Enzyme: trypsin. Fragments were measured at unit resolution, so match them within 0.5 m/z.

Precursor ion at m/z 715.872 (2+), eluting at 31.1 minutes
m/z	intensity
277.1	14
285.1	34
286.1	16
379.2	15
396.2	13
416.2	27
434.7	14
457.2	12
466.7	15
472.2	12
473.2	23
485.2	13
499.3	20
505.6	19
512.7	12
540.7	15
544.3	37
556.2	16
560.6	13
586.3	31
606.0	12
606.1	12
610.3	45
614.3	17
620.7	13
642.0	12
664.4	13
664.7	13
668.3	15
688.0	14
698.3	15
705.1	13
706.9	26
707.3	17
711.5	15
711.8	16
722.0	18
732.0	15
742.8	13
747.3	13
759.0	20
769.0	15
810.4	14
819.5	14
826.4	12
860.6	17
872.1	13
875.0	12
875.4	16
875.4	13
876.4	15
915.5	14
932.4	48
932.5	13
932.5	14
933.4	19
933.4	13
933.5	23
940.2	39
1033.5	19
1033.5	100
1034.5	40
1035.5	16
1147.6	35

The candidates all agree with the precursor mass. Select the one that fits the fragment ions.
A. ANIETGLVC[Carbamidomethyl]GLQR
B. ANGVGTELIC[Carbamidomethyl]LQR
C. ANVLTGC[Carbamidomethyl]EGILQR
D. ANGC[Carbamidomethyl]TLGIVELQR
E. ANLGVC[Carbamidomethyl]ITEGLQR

(C)
Count of matched b and y ions: 4 for A, 3 for B, 9 for C, 2 for D and 2 for E.

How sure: confident
Ion assignments: 285.1 [b_3] | 416.2 [y_3] | 466.7 [y_8^2] | 499.3 [b_5] | 556.2 [b_6] | 586.3 [y_5] | 698.3 [b_7-18 or y_6-17] | 706.9 [parent-18^2] | 875.4 [y_7] | 932.4 [y_8] | 1033.5 [y_9] | 1034.5 [y_9+i]